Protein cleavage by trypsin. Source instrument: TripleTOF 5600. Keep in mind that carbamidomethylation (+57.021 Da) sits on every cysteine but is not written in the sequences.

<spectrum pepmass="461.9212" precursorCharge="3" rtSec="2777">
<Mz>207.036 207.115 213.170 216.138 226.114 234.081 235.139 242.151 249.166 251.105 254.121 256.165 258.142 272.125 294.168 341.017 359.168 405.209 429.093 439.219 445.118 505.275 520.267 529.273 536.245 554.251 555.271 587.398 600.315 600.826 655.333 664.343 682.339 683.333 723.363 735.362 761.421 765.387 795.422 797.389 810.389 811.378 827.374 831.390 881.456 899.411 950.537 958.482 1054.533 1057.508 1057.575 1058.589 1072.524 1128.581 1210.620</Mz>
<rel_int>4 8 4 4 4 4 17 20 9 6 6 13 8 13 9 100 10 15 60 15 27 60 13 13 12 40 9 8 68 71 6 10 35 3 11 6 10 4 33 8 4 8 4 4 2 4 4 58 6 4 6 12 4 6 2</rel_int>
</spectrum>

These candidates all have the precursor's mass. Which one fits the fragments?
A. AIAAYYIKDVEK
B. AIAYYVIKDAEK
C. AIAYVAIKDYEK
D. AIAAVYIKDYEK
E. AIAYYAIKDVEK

Choice D (AIAAVYIKDYEK). For the b and y ions, the match counts are 6 for A, 3 for B, 7 for C, 10 for D and 4 for E.

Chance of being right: 99%
Labelled peaks: y3 at 439.219, y4 at 554.251, y5 at 682.339, y6 at 795.422, y7 at 958.482, y8 at 1057.575, y8++ at 529.273, y9 at 1128.581, y10++ at 600.315, b3 at 256.165, y2-H2O at 258.142, y4-H2O at 536.245, y5-H2O at 664.343, y8-H2O++ at 520.267, int. AAV at 242.151, int. AAVY at 405.209